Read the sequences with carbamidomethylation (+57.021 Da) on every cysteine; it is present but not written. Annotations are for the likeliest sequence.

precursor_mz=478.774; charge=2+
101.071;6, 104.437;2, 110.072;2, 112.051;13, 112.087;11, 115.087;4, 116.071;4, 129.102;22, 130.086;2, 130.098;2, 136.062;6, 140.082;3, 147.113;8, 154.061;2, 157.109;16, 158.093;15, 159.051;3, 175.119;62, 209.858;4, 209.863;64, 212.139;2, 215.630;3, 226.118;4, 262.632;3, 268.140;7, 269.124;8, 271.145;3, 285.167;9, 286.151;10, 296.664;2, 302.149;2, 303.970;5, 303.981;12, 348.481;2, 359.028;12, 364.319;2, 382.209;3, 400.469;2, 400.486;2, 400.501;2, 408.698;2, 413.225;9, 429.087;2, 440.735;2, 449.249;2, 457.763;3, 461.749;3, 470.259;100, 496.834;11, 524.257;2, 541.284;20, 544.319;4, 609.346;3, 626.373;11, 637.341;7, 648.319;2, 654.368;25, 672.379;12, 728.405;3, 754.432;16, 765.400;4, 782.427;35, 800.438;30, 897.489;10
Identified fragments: {"y1": 175.119, "y4": 544.319, "y5": 672.379, "y6": 800.438, "b2": 285.167, "b3": 413.225, "b4": 541.284, "b4(2+)": 271.145, "b5": 654.368, "b6": 782.427, "y1-18": 157.109, "y1-17": 158.093, "y2-17": 286.151, "b2-17": 268.140, "b4-17": 524.257, "b4-17(2+)": 262.632, "b5-17": 637.341, "b6-17": 765.400, "a5": 626.373, "a6": 754.432, "precursor-17(2+)": 470.259, "Imm-Q": 101.071, "Imm-R-17": 112.087}
Candidate: RQQQLQR (almost certain)
Mods: none
Elemental formula: C38H69N17O12
Matched intensity: 63%
Bond coverage: 6 of 6
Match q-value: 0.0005
Source protein: Intracellular hyaluronan-binding protein 4 (Habp4, Q9JKS5)
Location: 49-55
Species: Mus musculus
Observed mass: 955.533 Da

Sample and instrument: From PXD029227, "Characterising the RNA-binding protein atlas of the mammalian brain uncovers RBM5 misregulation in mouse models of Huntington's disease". Sample origin: Mus musculus. Sample details: material: brain hemisphere dissociated cells; genotype: wild type (R6/2 littermate); treatment: UV cross-linked (254 nm); extract: oligo(dT) pull-down of RNA-bound peptides; method: Q Exactive HF, C18 nanoLC, DDA. Proteins were digested with trypsin. The fragmentation method was HCD.